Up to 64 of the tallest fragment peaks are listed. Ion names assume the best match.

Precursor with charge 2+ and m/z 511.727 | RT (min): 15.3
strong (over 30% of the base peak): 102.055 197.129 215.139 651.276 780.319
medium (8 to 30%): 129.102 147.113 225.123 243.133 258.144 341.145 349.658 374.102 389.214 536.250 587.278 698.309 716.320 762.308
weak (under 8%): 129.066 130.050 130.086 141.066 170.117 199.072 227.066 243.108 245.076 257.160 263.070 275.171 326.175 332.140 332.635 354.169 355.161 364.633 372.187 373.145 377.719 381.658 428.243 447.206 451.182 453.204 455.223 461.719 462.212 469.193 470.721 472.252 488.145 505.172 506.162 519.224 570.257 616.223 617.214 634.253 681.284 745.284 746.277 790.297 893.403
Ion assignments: 147.113 y1, 275.171 y2, 389.214 y3, 536.250 y4, 651.276 y5, 780.319 y6, 893.403 y7, 447.206 y7²⁺, 243.133 b2, 129.102 y1-H2O, 130.086 y1-NH3, 257.160 y2-H2O, 258.144 y2-NH3, 372.187 y3-NH3, 472.252 y4-CH4SO, 519.224 y4-NH3, 587.278 y5-CH4SO, 634.253 y5-NH3, 716.320 y6-CH4SO, 762.308 y6-H2O, 381.658 y6-H2O²⁺, 225.123 b2-H2O, 354.169 b3-H2O, 469.193 b4-H2O, 616.223 b5-H2O, 102.055 a1, 215.139 a2, 227.066 internal ED-H2O, 243.108 internal NQ, 245.076 internal ED, 263.070 internal DM[Oxidation], 505.172 internal DM[Oxidation]NQ
Shortlist:
- ELEDM[Oxidation]NQK: 99%
Modifications: oxidation on M5
Calculated mass: 1021.4386 Da
Matched intensity: 68%
Cleavages seen: 7 of 7
Protein: Troponin I, fast skeletal muscle (TNNI2, P48788)
Taxon: Homo sapiens
Measured neutral mass: 1021.439 Da
Residues whose order the peaks leave open: none

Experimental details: The sample originates from Homo sapiens. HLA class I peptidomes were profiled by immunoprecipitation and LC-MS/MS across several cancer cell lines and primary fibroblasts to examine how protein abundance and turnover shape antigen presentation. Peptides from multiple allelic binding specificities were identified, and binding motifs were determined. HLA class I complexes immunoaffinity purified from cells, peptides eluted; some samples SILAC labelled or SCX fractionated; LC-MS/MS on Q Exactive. The sample: strain: HCC1937; material: cells; extract: HLA class I bound peptides (immunoprecipitation); method: Q Exactive. Fragment ions were generated by HCD.